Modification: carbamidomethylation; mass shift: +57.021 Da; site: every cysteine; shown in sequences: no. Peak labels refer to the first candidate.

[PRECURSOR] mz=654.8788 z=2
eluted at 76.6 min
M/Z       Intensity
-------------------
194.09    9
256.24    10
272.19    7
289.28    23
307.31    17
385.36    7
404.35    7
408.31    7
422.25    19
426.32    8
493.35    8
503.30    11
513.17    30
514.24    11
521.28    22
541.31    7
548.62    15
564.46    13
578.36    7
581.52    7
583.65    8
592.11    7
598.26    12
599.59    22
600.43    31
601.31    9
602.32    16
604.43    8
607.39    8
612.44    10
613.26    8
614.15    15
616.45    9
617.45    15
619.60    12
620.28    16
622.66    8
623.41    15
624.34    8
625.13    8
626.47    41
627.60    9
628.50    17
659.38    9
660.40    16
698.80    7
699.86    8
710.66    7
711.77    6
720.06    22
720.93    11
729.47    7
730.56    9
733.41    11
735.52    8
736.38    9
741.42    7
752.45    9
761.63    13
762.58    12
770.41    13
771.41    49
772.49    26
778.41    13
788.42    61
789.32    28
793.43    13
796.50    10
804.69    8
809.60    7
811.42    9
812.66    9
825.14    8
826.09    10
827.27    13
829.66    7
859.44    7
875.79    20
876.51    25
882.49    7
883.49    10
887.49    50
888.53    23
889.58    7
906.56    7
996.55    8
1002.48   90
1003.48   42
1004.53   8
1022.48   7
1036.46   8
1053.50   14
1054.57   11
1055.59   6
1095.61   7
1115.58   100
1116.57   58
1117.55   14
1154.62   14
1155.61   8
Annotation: 256.24 y2 +TK(+8) | 426.32 y4 +GL | 513.17 y5 +S | 660.40 y6 +F | 788.42 y7 +Q | 887.49 y8 +V | 1002.48 y9 +D | 1115.58 y10 +L | 626.47 y11(2+) +K(+8) | 194.09 b2 +GK(+8) | 307.31 b3 +L | 422.25 b4 +D | 521.28 b5 +V | 796.50 b7 +QF | 883.49 b8 +S | 1053.50 b10 +GL | 1154.62 b11 +T | 408.31 y4-H2O | 770.41 y7-H2O | 771.41 y7-NH3 | 289.28 b3-H2O | 404.35 b4-H2O | 503.30 b5-H2O | 778.41 b7-H2O | 1036.46 b10-NH3 | 493.35 a5 | 514.24 y5 13C | 772.49 y7-NH3 13C | 789.32 y7 13C | 888.53 y8 13C | 1003.48 y9 13C | 1054.57 b10 13C | 1116.57 y10 13C | 1155.61 b11 13C
Peptide call: GK(+8)LDVQFSGLTK(+8) [confident]
Calculated mass: 1307.7420 Da
Precursor error: +0.8 ppm
Share of listed intensity explained: 55%
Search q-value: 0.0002
Species: Homo sapiens
Order not fixed by the main ion series: G9-L10

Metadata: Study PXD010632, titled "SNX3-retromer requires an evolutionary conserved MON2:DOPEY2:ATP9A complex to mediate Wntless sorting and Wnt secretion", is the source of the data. Source species: Homo sapiens. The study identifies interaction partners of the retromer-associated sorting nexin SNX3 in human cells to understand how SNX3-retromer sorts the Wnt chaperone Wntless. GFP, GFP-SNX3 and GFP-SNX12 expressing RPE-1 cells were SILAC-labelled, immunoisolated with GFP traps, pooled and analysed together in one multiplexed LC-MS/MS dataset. Experimental condition: strain: RPE-1; material: cell lysate; extract: GFP nanotrap immunoprecipitation; silac channels: GFP (light), GFP-SNX3 (medium), GFP-SNX12 (heavy). The proteins underwent trypsin digestion. Instrument = LTQ Orbitrap Velos; fragmentation = CID. Fragment tolerance: 0.5 m/z.